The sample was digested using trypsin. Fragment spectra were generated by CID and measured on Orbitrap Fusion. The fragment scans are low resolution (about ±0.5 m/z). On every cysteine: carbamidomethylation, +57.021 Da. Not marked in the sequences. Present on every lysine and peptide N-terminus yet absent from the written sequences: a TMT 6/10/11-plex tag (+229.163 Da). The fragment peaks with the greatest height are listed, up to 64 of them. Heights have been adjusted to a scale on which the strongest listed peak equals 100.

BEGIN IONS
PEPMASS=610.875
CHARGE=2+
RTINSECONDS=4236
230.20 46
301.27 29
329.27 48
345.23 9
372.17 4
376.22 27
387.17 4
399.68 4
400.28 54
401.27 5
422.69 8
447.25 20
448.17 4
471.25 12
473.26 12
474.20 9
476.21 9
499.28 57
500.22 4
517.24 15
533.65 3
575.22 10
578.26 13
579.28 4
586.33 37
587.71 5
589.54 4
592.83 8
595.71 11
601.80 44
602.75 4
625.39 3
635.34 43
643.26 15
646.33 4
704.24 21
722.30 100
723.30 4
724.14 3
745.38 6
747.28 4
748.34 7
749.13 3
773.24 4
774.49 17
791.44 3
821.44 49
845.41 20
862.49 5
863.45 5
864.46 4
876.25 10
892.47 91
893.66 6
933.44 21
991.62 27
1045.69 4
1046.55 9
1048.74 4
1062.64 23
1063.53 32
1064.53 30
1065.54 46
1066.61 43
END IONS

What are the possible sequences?
VAVSGMAK (confident)

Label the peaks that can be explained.
y5 at 722.30, y7 at 892.47, b3 at 499.28, b2 at 400.28, y6 at 821.44, b1 at 329.27, p-H2O^2+ at 601.80, y4 at 635.34, b4 at 586.33, a1 at 301.27, y1 at 376.22, b7 at 845.41, y2 at 447.25, b6 at 774.49, b5 at 643.26, y3 at 578.26, a3 at 471.25, y7 M+1 at 893.66, b2 M+1 at 401.27, a2 at 372.17, y2 M+1 at 448.17, b3 M+1 at 500.22, y3 M+1 at 579.28, y5 M+1 at 723.30, b5-H2O at 625.39

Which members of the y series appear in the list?
y1, y2, y3, y4, y5, y6 and y7.

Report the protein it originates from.
CAMK protein kinase (PAPYR_6893, A0ABQ8UIU9), residues 1453 to 1460.

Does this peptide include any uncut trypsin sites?
It has none.